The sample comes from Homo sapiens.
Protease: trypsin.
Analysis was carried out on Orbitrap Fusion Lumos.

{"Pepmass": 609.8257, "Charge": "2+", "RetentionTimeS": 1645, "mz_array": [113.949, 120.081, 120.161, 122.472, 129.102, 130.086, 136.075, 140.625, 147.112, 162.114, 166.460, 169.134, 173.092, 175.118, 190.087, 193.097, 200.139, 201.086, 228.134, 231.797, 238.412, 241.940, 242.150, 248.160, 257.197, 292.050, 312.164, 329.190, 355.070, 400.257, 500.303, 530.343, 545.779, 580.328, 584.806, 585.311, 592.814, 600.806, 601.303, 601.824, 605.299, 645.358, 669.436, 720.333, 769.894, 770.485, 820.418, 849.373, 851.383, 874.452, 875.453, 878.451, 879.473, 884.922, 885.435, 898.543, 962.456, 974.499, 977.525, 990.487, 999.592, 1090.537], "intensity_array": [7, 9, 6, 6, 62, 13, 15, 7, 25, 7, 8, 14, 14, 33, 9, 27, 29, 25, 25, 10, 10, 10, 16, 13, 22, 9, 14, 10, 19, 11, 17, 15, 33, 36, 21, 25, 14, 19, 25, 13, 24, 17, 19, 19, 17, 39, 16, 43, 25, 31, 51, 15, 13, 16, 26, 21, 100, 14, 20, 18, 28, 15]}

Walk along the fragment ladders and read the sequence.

In neutral form, the 2+ precursor at m/z 609.8257 has a mass of 1217.637 Da.

Start at 19.018 (water plus a proton) and follow the y series from the C-terminus:
y1 175.118: +156.100 = R
y3 329.190: +154.072 = a gap, perhaps G + P
y5 605.299: +276.109 = a gap, perhaps E + F
y6 720.333: +115.034 = D
y7 849.373: +129.040 = E
y8 962.456: +113.083 = L/I
y9 1090.537: +128.081 = K
Spacing between the final y ion and MH+: 128.11 = K

Together the steps give KKLED<gap 276.109><gap 154.072>R, with each open stretch written as its mass. Each L may be isoleucine.

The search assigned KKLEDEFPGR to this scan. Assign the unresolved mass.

276.109: EF, 276.111 by calculation
154.072: PG, 154.074 by calculation
Total: 1217.640 Da calculated, 1217.637 Da from the precursor.

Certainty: 0.99
Matched peaks:
120.081 F immonium
175.118 y1+
257.197 b2+
312.164 y3-NH3+
329.190 y3+
545.779 y9++
605.299 y5+
720.333 y6+
849.373 y7+
962.456 y8+
1090.537 y9+